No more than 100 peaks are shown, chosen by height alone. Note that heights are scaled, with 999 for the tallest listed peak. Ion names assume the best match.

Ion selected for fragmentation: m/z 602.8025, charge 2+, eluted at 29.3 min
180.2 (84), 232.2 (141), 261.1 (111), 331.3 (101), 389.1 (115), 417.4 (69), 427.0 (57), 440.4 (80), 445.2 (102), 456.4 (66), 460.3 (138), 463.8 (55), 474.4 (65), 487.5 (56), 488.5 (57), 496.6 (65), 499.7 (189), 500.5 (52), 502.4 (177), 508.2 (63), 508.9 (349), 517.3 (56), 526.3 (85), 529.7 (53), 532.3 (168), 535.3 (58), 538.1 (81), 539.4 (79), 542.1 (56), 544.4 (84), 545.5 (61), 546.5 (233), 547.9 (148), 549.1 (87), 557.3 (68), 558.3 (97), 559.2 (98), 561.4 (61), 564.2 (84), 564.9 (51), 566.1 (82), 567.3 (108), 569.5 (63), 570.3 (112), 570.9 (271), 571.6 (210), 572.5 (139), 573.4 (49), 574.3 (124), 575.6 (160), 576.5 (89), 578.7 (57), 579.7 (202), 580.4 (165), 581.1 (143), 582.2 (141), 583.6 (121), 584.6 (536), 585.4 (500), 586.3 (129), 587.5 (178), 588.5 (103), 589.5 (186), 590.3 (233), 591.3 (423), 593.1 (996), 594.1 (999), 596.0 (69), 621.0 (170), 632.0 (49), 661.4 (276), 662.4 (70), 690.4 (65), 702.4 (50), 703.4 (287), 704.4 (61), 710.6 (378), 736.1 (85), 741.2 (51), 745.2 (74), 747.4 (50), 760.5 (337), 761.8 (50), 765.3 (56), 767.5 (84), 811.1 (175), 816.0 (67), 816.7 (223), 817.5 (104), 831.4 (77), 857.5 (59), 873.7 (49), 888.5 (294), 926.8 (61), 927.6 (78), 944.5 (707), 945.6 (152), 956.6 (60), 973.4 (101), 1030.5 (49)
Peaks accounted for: 232.2: y2 | 261.1: b2 | 331.3: y3 | 389.1: b3 | 460.3: y4 | 474.4: a4 | 502.4: b4 | 546.5: y9^2+ | 589.5: y5 | 594.1: precursor-H2O^2+ | 703.4: y6 | 704.4: y6 13C | 816.7: y7 | 817.5: y7 13C | 857.5: b7-NH3 | 927.6: y8-NH3 | 944.5: y8 | 945.6: y8 13C | 956.6: b8-NH3 | 973.4: b8 | 1030.5: b9
Peptide candidates:
1. IM[+15.9949]QLNEEVGR | confident, 99%
Chemical formula: C49H85N15O18S
Precursor error: -1.1 ppm
Share of listed intensity explained: 28%
Bond coverage: 9 of 9
Order not shown by the fragments: none

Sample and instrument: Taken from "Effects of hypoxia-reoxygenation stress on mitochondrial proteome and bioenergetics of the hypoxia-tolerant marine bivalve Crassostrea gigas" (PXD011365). Sample species: Magallana gigas. The sample: material: gill mitochondria. Enzymatic digestion was performed using trypsin. The peptide ions were fragmented by CID. Fragments were measured at unit resolution, so match them within 0.5 m/z.